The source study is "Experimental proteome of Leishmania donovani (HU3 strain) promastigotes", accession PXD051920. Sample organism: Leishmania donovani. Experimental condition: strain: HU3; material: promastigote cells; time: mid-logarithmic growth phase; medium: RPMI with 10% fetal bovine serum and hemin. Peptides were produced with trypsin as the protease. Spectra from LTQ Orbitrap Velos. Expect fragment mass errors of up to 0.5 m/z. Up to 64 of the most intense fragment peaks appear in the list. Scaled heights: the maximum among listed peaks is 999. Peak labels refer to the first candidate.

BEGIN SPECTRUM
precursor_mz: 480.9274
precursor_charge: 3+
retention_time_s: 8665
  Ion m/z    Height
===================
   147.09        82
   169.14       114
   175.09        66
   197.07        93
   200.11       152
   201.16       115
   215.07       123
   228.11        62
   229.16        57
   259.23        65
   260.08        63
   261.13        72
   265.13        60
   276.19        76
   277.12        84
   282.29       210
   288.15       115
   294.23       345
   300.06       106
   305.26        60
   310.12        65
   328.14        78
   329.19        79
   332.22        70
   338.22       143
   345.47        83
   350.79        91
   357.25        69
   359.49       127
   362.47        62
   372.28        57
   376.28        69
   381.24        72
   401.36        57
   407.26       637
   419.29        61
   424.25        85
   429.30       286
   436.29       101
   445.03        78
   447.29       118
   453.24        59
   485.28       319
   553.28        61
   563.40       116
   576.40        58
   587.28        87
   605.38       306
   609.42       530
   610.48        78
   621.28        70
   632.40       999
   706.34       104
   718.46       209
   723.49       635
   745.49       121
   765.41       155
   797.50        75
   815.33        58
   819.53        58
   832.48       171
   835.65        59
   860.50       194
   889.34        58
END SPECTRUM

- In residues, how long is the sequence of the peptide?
  12 amino acid residues.

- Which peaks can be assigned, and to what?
  147.09 [y1 +K]; 294.23 [y2 +F]; 407.26 [y3 +L]; 609.42 [y5 +MA]; 305.26 [y5 2+]; 723.49 [y6 +N]; 362.47 [y6 2+]; 621.28 [y10 2+]; 200.11 [b2 +AK]; 605.38 [b5 +FEE]; 718.46 [b6 +L]; 832.48 [b7 +N]; 276.19 [y2-H2O]; 819.53 [y7-NH3]; 329.19 [b3-H2O]; 587.28 [b5-H2O]; 350.79 [b6-H2O 2+]; 610.48 [y5 M+1]

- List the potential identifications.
  - AKFEELNMALFK (99%)

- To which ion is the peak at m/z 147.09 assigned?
  mz=147.09; ion=y1; description=the last residue (K), charge 1+

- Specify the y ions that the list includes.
  y1, y2, y3, y5, y6 and y10.

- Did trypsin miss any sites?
  The count is 1, after K2.

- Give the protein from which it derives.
  Glucose-regulated protein 78, putative (LDBPK_281310, A0A3S7X1F5), residues 330 to 341; it is shared, with other genes numbering 2.